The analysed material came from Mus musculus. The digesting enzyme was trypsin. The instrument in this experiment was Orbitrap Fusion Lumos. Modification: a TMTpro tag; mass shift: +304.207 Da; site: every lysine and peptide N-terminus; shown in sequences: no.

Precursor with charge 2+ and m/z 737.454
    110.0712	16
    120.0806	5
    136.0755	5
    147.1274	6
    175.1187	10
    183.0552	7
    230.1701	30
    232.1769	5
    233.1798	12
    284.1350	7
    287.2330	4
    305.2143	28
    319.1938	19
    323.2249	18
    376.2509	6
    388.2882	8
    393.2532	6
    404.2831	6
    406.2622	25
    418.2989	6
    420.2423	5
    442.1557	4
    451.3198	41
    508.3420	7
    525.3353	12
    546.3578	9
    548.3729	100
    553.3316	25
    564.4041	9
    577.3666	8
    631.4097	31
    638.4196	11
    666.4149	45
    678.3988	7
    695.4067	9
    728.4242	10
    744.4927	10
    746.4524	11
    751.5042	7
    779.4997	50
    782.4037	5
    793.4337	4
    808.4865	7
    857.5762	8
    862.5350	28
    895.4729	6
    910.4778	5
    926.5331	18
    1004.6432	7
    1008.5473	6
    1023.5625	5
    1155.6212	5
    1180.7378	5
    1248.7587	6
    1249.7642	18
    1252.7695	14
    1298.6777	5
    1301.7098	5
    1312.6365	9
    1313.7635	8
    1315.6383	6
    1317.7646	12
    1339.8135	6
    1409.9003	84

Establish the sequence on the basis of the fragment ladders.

For the precursor at m/z 737.454 in charge state 2+, the neutral mass is 1472.893 Da.

The y ions, taken from the C-terminus, build up from water plus a proton (19.018):
y1 451.3198: +432.3020 = K(+304.21)
y2 548.3729: +97.0531 = P
y3 695.4067: +147.0338 = M(+15.99)
y4 808.4865: +113.0798 = L/I
From the final y ion to the full peptide (MH+): 665.41 = residues left unassigned

From a start of one proton (1.007), the b ions read from the N-terminal end:
b1 406.2622: +405.2549 = T with the terminal +304.21
b2 553.3316: +147.0694 = F
b3 666.4149: +113.0833 = L/I
b4 779.4997: +113.0848 = L/I
b5 926.5331: +147.0334 = M(+15.99)
The whole peptide (MH+ - H2O) lies 529.36 above the last b ion, matching a gap, perhaps K(+304.21) + P

We match the spectrum to TFLLM[+15.9949]PK, calculated mass 1472.892 Da. The masses do not tell L from I, so that choice is not read from the ladders.

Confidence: 99%
Assignments:
mz,ion
451.3198,y1
548.3729,y2
695.4067,y3
808.4865,y4
406.2622,b1
553.3316,b2
666.4149,b3
779.4997,b4
926.5331,b5
631.4097,y3-CH4SO
744.4927,y4-CH4SO
857.5762,y5-CH4SO
1004.6432,y6-CH4SO
862.5350,b5-CH4SO
525.3353,a2
638.4196,a3
751.5042,a4
120.0806,Imm-F
305.2143,tag ion